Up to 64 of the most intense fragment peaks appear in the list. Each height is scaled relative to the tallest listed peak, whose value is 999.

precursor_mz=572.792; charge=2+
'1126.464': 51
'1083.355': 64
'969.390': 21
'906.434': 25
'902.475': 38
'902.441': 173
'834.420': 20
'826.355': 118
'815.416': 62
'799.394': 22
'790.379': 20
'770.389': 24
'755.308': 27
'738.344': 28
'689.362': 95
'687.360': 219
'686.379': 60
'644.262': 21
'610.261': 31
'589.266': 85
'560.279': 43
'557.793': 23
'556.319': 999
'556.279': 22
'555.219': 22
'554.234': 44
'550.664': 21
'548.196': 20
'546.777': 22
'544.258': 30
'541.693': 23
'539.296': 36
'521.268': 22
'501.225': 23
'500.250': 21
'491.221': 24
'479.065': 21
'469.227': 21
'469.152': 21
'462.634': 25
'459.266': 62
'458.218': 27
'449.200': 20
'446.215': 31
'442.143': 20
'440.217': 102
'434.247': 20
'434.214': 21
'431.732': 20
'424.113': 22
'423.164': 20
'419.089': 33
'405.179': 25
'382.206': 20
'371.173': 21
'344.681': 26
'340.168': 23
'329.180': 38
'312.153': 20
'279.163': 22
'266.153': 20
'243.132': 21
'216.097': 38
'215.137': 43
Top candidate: ELSQMPGVQR
Match probability: 0.99
Explained intensity: 57% | Cleavages seen: 5 of 9 | From protein: AsnC-family transcriptional regulator (CCNA_02981, A0A0H3CB46) | Location: 123-132 | Organism: Caulobacter vibrioides | Precursor neutral mass: 1143.569 Da | Residues whose order the peaks leave open: E1-L2, G7-R10
Peak annotations:
'1126.464': 51 (none)
'1083.355': 64 (none)
'969.390': 21 (none)
'906.434': 25 (none)
'902.475': 38 (none)
'902.441': 173 (y8)
'834.420': 20 (none)
'826.355': 118 (none)
'815.416': 62 (y7)
'799.394': 22 (none)
'790.379': 20 (none)
'770.389': 24 (none)
'755.308': 27 (none)
'738.344': 28 (none)
'689.362': 95 (none)
'687.360': 219 (y6)
'686.379': 60 (none)
'644.262': 21 (none)
'610.261': 31 (none)
'589.266': 85 (b5)
'560.279': 43 (none)
'557.793': 23 (none)
'556.319': 999 (y5)
'556.279': 22 (none)
'555.219': 22 (none)
'554.234': 44 (none)
'550.664': 21 (none)
'548.196': 20 (none)
'546.777': 22 (none)
'544.258': 30 (none)
'541.693': 23 (none)
'539.296': 36 (y5-17)
'521.268': 22 (none)
'501.225': 23 (none)
'500.250': 21 (none)
'491.221': 24 (none)
'479.065': 21 (none)
'469.227': 21 (none)
'469.152': 21 (none)
'462.634': 25 (none)
'459.266': 62 (y4)
'458.218': 27 (b4)
'449.200': 20 (none)
'446.215': 31 (none)
'442.143': 20 (none)
'440.217': 102 (b4-18)
'434.247': 20 (none)
'434.214': 21 (none)
'431.732': 20 (none)
'424.113': 22 (none)
'423.164': 20 (none)
'419.089': 33 (none)
'405.179': 25 (none)
'382.206': 20 (internal PGVQ)
'371.173': 21 (none)
'344.681': 26 (none)
'340.168': 23 (none)
'329.180': 38 (internal LSQ)
'312.153': 20 (b3-18)
'279.163': 22 (none)
'266.153': 20 (none)
'243.132': 21 (b2)
'216.097': 38 (internal SQ)
'215.137': 43 (a2)

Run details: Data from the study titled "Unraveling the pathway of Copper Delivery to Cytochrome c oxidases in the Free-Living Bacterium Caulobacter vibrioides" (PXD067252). The sample was taken from Caulobacter vibrioides NA1000. The sample: strain: NA1000; material: whole cells. The digestion used trypsin. Data were collected on timsTOF Pro.